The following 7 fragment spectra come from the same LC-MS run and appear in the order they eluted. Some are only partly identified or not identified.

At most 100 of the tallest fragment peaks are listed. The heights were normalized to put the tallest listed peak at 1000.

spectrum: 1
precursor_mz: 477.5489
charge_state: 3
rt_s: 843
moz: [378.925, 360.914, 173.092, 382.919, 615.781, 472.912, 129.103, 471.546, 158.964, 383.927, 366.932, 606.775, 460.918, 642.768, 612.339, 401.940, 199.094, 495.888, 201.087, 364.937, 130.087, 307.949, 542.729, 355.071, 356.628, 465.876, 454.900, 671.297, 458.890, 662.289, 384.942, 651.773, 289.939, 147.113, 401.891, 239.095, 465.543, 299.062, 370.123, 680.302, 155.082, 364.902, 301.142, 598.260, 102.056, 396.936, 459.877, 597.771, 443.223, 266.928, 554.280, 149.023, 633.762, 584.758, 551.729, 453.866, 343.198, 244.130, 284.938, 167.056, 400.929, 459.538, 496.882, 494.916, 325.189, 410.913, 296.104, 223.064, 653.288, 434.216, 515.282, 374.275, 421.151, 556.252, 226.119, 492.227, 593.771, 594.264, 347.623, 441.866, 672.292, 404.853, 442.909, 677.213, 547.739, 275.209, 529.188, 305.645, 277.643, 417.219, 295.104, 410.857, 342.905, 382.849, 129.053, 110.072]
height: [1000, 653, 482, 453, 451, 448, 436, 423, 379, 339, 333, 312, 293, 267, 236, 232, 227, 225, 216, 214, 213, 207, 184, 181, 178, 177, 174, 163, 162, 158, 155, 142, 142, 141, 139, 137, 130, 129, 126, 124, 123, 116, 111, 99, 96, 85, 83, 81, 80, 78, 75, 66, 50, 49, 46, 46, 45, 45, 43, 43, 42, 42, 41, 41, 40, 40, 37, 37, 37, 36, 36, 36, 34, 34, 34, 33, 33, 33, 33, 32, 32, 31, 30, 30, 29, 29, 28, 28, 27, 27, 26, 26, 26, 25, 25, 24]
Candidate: AETEDKESEVKK and a calcium ion in place of two protons (+37.947 Da), position not fixed by the fragments (fairly high)
Fragment annotation: 102.056 (imm(E)), 129.103 (y1-H2O), 130.087 (y1-NH3), 147.113 (y1), 173.092 (a2), 201.087 (b2), 275.209 (y2), 347.623 (b6-H2O++), 356.628 (b6++), 374.275 (y3), 410.857 (y10+++), 421.151 (b7++), 471.546 (p-H2O+++), 529.188 (b9++), 556.252 (y9-H2O++), 606.775 (y10-H2O++), 615.781 (y10++), 633.762 (b11-H2O++), 642.768 (b11++), 671.297 (y11-H2O++), 680.302 (y11++)

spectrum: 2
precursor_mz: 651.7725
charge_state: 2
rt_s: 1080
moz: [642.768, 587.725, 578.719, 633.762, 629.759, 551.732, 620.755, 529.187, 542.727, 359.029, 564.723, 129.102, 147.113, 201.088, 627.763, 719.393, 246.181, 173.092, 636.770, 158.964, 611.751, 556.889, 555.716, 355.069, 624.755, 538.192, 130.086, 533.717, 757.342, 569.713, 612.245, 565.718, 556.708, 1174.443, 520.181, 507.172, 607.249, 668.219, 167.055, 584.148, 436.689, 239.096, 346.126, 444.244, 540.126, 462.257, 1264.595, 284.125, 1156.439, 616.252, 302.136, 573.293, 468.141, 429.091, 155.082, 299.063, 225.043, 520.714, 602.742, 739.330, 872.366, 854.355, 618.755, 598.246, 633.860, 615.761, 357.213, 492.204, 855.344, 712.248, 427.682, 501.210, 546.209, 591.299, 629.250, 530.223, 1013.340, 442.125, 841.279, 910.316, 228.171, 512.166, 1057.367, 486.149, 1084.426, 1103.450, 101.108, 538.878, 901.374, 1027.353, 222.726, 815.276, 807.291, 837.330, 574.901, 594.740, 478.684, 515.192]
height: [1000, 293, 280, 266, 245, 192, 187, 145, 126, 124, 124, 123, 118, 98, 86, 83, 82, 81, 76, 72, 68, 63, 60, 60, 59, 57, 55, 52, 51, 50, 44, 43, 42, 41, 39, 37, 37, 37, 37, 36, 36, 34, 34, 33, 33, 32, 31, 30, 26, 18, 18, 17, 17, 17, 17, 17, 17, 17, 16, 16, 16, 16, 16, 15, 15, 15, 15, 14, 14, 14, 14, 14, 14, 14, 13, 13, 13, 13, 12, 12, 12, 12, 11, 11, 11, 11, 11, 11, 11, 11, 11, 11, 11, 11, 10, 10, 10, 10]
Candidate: AETEDKESEVK + a calcium ion in place of two protons (+37.947 Da) (site open) (fairly high)
Fragment annotation: 101.108 (imm(K)), 129.102 (y1-H2O), 130.086 (y1-NH3), 147.113 (y1), 173.092 (a2), 201.088 (b2), 228.171 (y2-H2O), 246.181 (y2), 284.125 (b3-H2O), 302.136 (b3), 346.126 (internal ESE), 357.213 (y3-H2O), 427.682 (y7-H2O++), 436.689 (y7++), 444.244 (y4-H2O), 462.257 (y4), 492.204 (y8-H2O++), 501.210 (y8++), 512.166 (internal TED[+37.9469]K), 520.181 (b9-H2O++), 529.187 (b9++), 542.727 (y9-H2O++), 551.732 (y9++), 569.713 (b10-H2O++), 573.293 (y5-H2O), 578.719 (b10++), 584.148 (b5), 591.299 (y5), 607.249 (y10-H2O++), 616.252 (y10++), 642.768 (p-H2O++), 712.248 (b6), 719.393 (y6), 841.279 (b7), 854.355 (y7-H2O), 855.344 (y7-NH3), 872.366 (y7), 910.316 (b8-H2O), 1057.367 (b9), 1156.439 (b10)

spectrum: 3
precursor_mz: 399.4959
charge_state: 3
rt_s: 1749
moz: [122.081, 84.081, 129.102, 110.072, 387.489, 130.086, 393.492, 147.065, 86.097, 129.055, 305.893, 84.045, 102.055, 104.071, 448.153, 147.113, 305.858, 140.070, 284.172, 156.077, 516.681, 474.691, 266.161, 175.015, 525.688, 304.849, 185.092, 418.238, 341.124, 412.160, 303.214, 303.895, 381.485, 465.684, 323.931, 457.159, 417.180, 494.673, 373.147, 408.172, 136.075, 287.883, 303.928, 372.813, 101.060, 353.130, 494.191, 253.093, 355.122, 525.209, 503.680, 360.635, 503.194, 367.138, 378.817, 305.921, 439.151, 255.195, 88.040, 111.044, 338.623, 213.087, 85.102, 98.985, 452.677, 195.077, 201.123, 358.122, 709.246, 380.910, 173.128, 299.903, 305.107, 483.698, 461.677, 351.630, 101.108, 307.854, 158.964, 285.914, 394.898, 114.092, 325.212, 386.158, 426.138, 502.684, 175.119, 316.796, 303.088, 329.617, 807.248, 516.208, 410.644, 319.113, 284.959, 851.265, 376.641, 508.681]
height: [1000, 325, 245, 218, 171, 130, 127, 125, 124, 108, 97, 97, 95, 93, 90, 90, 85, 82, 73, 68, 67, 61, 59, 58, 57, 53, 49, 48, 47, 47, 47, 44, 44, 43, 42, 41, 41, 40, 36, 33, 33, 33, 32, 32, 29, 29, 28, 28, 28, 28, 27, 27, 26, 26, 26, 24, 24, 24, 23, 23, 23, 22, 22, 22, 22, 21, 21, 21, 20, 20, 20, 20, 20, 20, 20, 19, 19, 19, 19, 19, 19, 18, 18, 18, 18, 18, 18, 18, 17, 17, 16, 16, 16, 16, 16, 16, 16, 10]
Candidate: unidentified

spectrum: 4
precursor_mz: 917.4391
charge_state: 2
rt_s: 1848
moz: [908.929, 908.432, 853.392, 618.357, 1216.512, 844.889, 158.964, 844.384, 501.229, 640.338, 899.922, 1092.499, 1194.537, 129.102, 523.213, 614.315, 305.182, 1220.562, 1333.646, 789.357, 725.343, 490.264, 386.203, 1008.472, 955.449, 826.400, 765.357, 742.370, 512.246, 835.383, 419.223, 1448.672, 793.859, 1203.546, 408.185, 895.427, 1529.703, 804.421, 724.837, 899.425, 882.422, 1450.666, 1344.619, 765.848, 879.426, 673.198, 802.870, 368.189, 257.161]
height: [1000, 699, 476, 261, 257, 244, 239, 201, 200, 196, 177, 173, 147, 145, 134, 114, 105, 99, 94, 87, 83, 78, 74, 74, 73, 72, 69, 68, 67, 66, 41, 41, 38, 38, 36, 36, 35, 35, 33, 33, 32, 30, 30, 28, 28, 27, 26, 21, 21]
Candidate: AGKEDIQHEADKANGTK plus a sodium ion in place of a proton (+21.982 Da), site not determined (fairly high)
Fragment annotation: 129.102 (y1-H2O), 257.161 (b3), 305.182 (y3), 368.189 (b4-H2O), 386.203 (b4), 408.185 (internal AD[+21.9819]KA), 419.223 (y4), 490.264 (y5), 501.229 (b5), 614.315 (b6), 618.357 (y6), 724.837 (y13++), 725.343 (b7-NH3), 742.370 (b7), 765.357 (b14++), 789.357 (y14++), 793.859 (b15++), 826.400 (y8), 835.383 (b16-H2O++), 844.384 (b16++), 844.889 (y15-NH3++), 879.426 (b8), 908.432 (p-H2O++), 908.929 (p-NH3++), 955.449 (y9), 1008.472 (b9), 1092.499 (y10), 1203.546 (y11-NH3), 1216.512 (b11), 1220.562 (y11), 1333.646 (y12), 1344.619 (b12), 1448.672 (y13), 1529.703 (b14)

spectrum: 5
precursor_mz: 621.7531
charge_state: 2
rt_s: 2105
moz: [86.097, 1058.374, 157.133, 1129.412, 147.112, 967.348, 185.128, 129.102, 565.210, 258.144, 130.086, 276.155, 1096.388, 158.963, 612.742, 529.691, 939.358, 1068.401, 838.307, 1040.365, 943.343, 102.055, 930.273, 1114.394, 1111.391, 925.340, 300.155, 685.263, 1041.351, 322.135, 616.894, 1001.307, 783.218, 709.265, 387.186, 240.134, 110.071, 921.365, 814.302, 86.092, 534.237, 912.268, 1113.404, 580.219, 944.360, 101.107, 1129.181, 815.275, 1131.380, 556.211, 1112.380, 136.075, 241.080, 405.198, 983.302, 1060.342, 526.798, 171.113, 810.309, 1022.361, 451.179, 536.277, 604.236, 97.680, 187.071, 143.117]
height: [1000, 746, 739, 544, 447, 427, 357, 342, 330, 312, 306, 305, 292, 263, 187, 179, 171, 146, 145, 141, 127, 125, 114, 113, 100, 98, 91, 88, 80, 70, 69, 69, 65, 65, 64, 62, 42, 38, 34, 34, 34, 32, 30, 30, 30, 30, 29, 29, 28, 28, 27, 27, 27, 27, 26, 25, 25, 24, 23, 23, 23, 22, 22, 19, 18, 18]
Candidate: LADEEEEEEK and a sodium ion in place of a proton (+21.982 Da), position not fixed by the fragments (fairly high)
Fragment annotation: 86.097 (imm(L/I)), 101.107 (imm(K)), 102.055 (imm(E)), 129.102 (y1-H2O), 130.086 (y1-NH3), 147.112 (y1), 157.133 (a2), 185.128 (b2), 187.071 (internal AD), 258.144 (y2-H2O), 276.155 (y2), 300.155 (b3), 387.186 (y3-H2O), 405.198 (y3), 529.691 (y8++), 534.237 (y4), 565.210 (y9++), 612.742 (p-H2O++), 685.263 (y5), 709.265 (b6), 810.309 (a7), 814.302 (y6), 838.307 (b7), 925.340 (y7-H2O), 939.358 (a8), 943.343 (y7), 967.348 (b8), 1040.365 (y8-H2O), 1041.351 (y8-NH3), 1058.374 (y8), 1068.401 (a9), 1096.388 (b9), 1111.391 (y9-H2O), 1112.380 (y9-NH3), 1129.412 (y9)

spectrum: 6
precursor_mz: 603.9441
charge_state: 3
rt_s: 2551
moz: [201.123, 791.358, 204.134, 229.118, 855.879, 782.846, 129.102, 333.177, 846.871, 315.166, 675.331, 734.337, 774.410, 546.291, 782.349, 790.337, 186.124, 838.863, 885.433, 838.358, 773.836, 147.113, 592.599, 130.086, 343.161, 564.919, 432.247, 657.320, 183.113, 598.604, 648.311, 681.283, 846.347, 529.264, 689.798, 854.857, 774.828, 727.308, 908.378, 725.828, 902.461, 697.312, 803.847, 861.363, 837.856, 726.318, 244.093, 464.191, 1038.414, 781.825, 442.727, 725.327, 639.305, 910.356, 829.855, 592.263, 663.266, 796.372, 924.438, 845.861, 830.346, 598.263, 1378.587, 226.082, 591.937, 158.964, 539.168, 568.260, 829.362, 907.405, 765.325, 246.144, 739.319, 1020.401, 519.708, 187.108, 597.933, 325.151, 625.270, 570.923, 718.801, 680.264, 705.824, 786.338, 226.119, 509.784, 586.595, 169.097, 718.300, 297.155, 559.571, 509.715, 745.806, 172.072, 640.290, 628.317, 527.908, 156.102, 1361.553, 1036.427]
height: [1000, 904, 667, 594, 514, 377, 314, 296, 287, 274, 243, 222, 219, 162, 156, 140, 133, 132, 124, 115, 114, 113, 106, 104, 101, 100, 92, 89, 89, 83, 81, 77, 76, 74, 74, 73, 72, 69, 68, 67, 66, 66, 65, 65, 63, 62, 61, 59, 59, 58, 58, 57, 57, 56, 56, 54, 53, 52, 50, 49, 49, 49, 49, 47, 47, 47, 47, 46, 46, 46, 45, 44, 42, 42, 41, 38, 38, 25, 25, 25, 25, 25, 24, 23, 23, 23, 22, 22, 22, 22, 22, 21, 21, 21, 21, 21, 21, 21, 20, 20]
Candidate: VENGDENKQVENVEGK + a sodium ion in place of a proton (+21.982 Da) (site open) (fairly high)
Fragment annotation: 129.102 (y1-H2O), 130.086 (y1-NH3), 147.113 (y1), 172.072 (internal NG), 186.124 (y2-H2O), 187.108 (y2-NH3), 201.123 (a2), 204.134 (y2), 226.082 (internal EN-H2O), 229.118 (b2), 244.093 (internal EN), 315.166 (a3), 325.151 (b3-H2O), 333.177 (y3), 343.161 (b3), 432.247 (y4), 442.727 (y8-H2O++), 509.715 (b9-H2O++), 527.908 (y14+++), 529.264 (y5-NH3), 546.291 (y5), 568.260 (b10++), 570.923 (y15+++), 597.933 (p-H2O+++), 598.263 (p-NH3+++), 639.305 (y11-H2O++), 648.311 (y11++), 657.320 (y6-H2O), 675.331 (y6), 681.283 (b12-NH3++), 689.798 (b12++), 697.312 (y12-NH3++), 705.824 (y12++), 725.327 (y13-H2O++), 725.828 (y13-NH3++), 734.337 (y13++), 739.319 (b13++), 774.410 (y7), 782.349 (y14-H2O++), 782.846 (y14-NH3++), 791.358 (y14++), 803.847 (b14++), 846.871 (y15-H2O++), 855.879 (y15++), 885.433 (y8-NH3), 902.461 (y8), 908.378 (b8), 1036.427 (b9), 1361.553 (b12-NH3), 1378.587 (b12)

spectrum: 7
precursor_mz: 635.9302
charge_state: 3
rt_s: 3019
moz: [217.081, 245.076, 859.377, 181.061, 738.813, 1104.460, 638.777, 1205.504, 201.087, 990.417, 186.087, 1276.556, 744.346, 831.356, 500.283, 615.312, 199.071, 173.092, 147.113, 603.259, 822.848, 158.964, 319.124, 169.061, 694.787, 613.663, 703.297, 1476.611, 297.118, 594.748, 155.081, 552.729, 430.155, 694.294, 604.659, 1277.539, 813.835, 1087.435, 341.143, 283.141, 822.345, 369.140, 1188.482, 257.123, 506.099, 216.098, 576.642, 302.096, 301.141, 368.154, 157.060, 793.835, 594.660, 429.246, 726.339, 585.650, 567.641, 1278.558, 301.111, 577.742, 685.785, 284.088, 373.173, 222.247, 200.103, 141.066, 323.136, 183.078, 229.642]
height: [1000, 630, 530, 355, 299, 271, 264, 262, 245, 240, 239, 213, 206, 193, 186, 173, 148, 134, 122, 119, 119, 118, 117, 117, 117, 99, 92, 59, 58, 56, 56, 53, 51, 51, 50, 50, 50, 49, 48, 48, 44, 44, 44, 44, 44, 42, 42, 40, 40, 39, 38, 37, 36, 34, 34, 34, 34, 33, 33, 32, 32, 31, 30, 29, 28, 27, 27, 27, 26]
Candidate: DEGQAEATNMDEDAD[-18.0106]GKK (fairly high)
Fragment annotation: 141.066 (internal AD[-18.0106]-CO), 147.113 (y1), 155.081 (internal AT-H2O), 169.061 (internal AD[-18.0106]), 173.092 (internal AT), 183.078 (internal AE-H2O), 186.087 (internal GQ), 200.103 (internal QA), 201.087 (internal AE), 216.098 (internal TN), 217.081 (a2), 245.076 (b2), 257.123 (internal GQA), 283.141 (internal D[-18.0106]GK), 284.088 (b3-H2O), 302.096 (b3), 373.173 (internal AEAT), 429.246 (y4), 430.155 (b4), 500.283 (y5), 552.729 (y10++), 594.748 (y11-NH3++), 603.259 (y11++), 615.312 (y6), 638.777 (y12++), 694.294 (y13-H2O++), 694.787 (y13-NH3++), 703.297 (y13++), 726.339 (y7-H2O), 738.813 (y14++), 744.346 (y7), 793.835 (y15-H2O++), 822.345 (y16-H2O++), 822.848 (y16-NH3++), 831.356 (y16++), 859.377 (y8), 990.417 (y9), 1087.435 (y10-NH3), 1104.460 (y10), 1188.482 (y11-NH3), 1205.504 (y11), 1276.556 (y12), 1476.611 (y14)

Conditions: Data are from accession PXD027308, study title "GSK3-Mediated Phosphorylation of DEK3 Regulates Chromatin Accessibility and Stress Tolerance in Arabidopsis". Sample species: Arabidopsis thaliana. Conditions of this sample: material: seedling nuclei; time: 10 days old; treatment: GFP immunoprecipitation; extract: anti-GFP pull-down of cross-linked nuclear extract. Protease: trypsin. MS2 spectra: HCD, acquired on Q Exactive.